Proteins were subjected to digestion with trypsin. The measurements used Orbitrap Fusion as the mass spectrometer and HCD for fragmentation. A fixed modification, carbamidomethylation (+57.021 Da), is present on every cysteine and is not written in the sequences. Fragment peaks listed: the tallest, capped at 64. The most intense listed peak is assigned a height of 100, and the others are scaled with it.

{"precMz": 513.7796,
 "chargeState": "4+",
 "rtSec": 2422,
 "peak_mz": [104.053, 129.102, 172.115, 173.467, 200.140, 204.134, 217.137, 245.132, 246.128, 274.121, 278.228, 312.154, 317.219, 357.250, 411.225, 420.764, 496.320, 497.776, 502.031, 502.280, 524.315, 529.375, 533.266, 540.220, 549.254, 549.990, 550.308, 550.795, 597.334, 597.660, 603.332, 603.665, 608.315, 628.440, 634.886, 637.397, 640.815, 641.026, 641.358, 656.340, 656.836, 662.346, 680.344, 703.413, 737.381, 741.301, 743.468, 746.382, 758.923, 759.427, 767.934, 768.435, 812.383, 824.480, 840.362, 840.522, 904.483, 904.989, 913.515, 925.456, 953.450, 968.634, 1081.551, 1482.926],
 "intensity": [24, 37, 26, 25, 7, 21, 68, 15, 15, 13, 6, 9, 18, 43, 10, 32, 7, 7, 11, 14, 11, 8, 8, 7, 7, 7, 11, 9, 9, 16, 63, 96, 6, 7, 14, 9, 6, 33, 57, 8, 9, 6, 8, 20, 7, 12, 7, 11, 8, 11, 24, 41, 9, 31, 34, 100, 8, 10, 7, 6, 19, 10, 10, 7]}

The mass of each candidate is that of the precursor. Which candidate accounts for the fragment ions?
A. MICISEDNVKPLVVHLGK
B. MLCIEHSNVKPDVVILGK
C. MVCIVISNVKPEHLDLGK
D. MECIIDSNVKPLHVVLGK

Answer B: MLCIEHSNVKPDVVILGK.

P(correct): 99%
Identified fragments: y2 at 204.13; y3 at 317.22; y5 at 529.38; y6 at 628.44; y7 at 743.47; y8 at 840.52; y8^2 at 420.76; y12^2 at 634.89; y13^2 at 703.41; y14^2 at 767.93; y15^2 at 824.48; y15^3 at 549.99; y16^2 at 904.48; y16^3 at 603.33; y17^3 at 641.03; b2 at 245.13; y1-H2O at 129.10; y14-H2O^2 at 758.92; y14-NH3^2 at 759.43; a2 at 217.14; int(LC-CO) at 246.13; int(LC) at 274.12; int(PDV) at 312.15; int(PDVV) at 411.23; int(PDVVIL) at 637.40; imm(M) at 104.05; y16^3 iso1 at 603.67; y17^3 iso1 at 641.36; y14^2 iso1 at 768.44; y16^2 iso1 at 904.99